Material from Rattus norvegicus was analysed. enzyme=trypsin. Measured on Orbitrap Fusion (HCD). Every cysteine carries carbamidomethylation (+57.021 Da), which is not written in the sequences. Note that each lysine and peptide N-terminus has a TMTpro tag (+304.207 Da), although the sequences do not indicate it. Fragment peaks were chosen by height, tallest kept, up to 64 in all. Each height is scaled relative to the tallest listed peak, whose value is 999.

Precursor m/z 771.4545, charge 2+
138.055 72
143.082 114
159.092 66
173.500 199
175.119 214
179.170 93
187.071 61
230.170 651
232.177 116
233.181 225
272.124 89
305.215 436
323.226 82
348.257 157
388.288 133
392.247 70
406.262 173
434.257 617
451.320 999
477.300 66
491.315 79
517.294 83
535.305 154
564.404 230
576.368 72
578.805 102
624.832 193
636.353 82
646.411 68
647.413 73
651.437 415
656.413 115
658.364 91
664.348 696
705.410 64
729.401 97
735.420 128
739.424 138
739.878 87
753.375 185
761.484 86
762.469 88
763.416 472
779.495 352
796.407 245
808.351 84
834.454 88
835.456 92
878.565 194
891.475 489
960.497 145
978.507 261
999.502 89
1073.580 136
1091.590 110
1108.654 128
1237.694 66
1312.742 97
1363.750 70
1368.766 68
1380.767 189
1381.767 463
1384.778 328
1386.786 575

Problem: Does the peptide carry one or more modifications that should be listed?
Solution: Nope.

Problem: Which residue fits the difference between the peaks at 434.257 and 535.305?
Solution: Subtraction gives 101.048, which matches the residue mass of threonine (T) (101.048).

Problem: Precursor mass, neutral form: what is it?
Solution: 1540.894 Da; that is (m/z − 1.00728) times 2.

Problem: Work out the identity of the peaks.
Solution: y1 +K at 451.32, y2 +L at 564.40, y3 +S at 651.44, y4 +Q at 779.50, y5 +V at 878.57, y7 +TE at 1108.65, b1 +E at 434.26, b2 +T at 535.31, b3 +E at 664.35, b4 +V at 763.42, b5 +Q at 891.48, b6 +S at 978.51, b7 +L at 1091.59, y4-H2O at 761.48, y4-NH3 at 762.47, b2-H2O at 517.29, b6-H2O at 960.50, b7-H2O at 1073.58, a1 at 406.26, a3 at 636.35, a4 at 735.42, cleaved tag at 305.22

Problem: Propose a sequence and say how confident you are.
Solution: ETEVQSLK, 99%

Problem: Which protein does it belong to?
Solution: Thyroid hormone receptor interactor 11 (Trip11, A0A8I5ZKA2), residues 611 to 618; the same sequence is also encoded elsewhere (other genes: 1).

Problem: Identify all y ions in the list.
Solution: y1, y2, y3, y4, y5 and y7.

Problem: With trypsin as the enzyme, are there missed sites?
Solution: Count: 0.

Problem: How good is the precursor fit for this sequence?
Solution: With a calculated m/z of 771.4552, the error comes to -0.9 ppm.